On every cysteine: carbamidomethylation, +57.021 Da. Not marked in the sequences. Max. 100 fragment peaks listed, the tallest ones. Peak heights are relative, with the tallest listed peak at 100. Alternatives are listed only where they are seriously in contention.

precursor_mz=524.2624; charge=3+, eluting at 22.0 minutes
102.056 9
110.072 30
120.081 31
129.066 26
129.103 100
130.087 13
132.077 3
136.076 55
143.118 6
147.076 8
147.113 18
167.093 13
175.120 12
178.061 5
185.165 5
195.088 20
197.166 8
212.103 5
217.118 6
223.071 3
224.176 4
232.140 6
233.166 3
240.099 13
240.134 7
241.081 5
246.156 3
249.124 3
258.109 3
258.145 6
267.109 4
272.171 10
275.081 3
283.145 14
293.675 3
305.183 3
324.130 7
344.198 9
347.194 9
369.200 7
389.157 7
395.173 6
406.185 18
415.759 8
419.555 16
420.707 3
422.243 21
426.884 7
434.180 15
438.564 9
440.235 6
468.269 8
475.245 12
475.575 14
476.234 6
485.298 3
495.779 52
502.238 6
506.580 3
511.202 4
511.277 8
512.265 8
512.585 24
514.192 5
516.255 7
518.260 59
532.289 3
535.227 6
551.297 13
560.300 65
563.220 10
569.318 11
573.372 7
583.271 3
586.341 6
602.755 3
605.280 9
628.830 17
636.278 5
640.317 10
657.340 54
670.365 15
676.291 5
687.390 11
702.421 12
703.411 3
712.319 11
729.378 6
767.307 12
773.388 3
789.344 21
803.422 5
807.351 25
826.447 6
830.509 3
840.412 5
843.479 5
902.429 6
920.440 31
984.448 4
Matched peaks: 102.056 a1, 110.072 immonium H, 120.081 immonium F, 167.093 internal-GH-CO, 175.120 y1, 195.088 internal-GH, 240.099 b2-H2O, 240.134 internal-GVT-H2O, 241.081 b2-NH3, 258.109 b2, 258.145 internal-GVT, 267.109 internal-HE, 272.171 y2, 293.675 y5(2+), 324.130 internal-GHE, 344.198 y6(2+), 419.555 y11(3+), 422.243 y8(2+), 434.180 b4-H2O, 438.564 y12(3+), 468.269 y4-NH3, 485.298 y4, 495.779 y9(2+), 518.260 p-H2O(3+), 535.227 b10-NH3(2+), 551.297 y10-H2O(2+), 560.300 y10(2+), 563.220 b5-H2O, 569.318 y5-NH3, 586.341 y5, 628.830 y11(2+), 657.340 y12(2+), 670.365 y6-NH3, 687.390 y6, 767.307 b7-H2O, 826.447 y8-NH3, 843.479 y8
Putative peptide: EQGHEFGVTTGRPR (prob. 0.99)
Mods: none; Molecular formula: C66H103N23O22; Monoisotopic mass: 1569.7648 Da; Precursor neutral mass: 1569.765 Da; Order taken from the database: E1-Q2, G7-V8, G11-R12

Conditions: organism=Clostridioides difficile 630. The sample: strain: 630; material: spores; extract: total spore proteins, urea 8 M. The enzyme used for digestion was trypsin. Fragmentation was carried out by HCD, with Q Exactive HF as the instrument.